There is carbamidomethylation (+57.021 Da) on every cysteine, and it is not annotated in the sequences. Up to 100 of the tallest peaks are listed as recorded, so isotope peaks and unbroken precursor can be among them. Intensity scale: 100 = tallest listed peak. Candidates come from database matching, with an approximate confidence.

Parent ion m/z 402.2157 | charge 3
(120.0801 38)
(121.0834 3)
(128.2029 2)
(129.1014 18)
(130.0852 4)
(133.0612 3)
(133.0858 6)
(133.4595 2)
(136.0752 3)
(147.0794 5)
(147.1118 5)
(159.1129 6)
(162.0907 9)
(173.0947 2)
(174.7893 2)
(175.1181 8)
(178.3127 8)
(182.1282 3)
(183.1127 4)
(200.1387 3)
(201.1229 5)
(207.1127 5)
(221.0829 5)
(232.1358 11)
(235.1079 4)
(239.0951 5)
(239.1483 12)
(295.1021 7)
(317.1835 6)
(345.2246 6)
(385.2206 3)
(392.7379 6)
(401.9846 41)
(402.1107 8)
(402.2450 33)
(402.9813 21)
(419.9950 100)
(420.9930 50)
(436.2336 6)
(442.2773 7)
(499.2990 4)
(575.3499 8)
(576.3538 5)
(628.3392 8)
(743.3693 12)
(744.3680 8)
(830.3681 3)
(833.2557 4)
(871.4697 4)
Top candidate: FSVKDEGPIGR 99%
Mods: none
Molecular formula: C53H85N15O17
Precursor error: +0.4 ppm
Intensity explained: 21%
Measured neutral mass: 1203.625 Da
Peaks accounted for: 175.1181 is y1, 345.2246 is y3, 442.2773 is y4, 499.2990 is y5, 628.3392 is y6, 743.3693 is y7, 871.4697 is y8, 436.2336 is y8^2+, 235.1079 is b2, 207.1127 is a2, 120.0801 is immonium F, 121.0834 is immonium F isotope, 744.3680 is y7 isotope

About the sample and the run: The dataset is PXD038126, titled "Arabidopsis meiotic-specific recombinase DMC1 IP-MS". The sample was prepared from Arabidopsis thaliana. The study searched for regulators of the meiotic recombinase DMC1 stability in Arabidopsis by anti-FLAG immunoprecipitation-mass spectrometry of DMC1-FLAG transgenic plants, with empty-vector (FLAG) plants used to remove background interactors. Candidate interactors were analysed for GO enrichment and DMC1 ubiquitination sites were mapped. Sample details: treatment: anti-FLAG immunoprecipitation. Digestion enzyme: trypsin. Mass spectrometer Orbitrap Fusion Lumos, fragmentation HCD.